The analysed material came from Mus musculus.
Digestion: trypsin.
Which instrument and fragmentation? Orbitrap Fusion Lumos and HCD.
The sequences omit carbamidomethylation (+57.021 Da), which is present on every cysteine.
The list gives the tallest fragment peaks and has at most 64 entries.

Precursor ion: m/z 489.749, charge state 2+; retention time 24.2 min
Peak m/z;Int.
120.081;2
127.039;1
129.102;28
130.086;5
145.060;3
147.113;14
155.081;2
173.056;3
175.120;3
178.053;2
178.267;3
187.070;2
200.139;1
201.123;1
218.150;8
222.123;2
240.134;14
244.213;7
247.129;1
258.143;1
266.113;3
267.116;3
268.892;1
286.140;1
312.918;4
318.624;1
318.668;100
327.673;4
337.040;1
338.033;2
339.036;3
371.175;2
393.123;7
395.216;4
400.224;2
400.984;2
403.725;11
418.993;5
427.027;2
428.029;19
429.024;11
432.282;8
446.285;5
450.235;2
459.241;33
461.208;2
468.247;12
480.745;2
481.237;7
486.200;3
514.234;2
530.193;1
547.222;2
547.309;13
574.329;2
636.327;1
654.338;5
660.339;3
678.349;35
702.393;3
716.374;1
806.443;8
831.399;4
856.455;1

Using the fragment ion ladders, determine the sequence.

The precursor ion at m/z 489.749 carries charge 2+, so its neutral mass is 977.483 Da.

y series (read from the C-terminus; start 19.018, water plus a proton):
y1 147.113: +128.095 = K
y2 218.150: +71.037 = A
y4 432.282: +214.132 = a gap, perhaps L/I + T
y5 547.309: +115.027 = D
y6 678.349: +131.040 = M
y7 806.443: +128.094 = K
Step from the last y ion to MH+: 172.05 = a gap, perhaps D + G

b series, N-terminal residue first, counted from a proton (1.007):
b 173.056: +172.049 = a gap, perhaps D + G
b 547.222: +374.166 = an unresolved gap

So far the sequence reads [172.049]KMD[214.132]AK, with masses in place of the unread parts.

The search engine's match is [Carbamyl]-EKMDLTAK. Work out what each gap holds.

172.049: [Carbamyl]-E, 172.048 by calculation
214.132: LT, 214.132 by calculation
Its calculated mass is 977.485 Da, and the precursor gives 977.483.

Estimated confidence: very likely, 90%
Matched peaks:
  147.113 y1
  218.150 y2
  432.282 y4
  547.309 y5
  678.349 y6
  806.443 y7
  403.725 y7^2
  173.056 b1
  547.222 b4
  129.102 y1-H2O
  130.086 y1-NH3
  200.139 y2-H2O
  201.123 y2-NH3
  660.339 y6-H2O
  395.216 y7-NH3^2
  530.193 b4-NH3
  145.060 a1
  480.745 p-H2O^2
  481.237 p-NH3^2
  461.208 int(MDLT)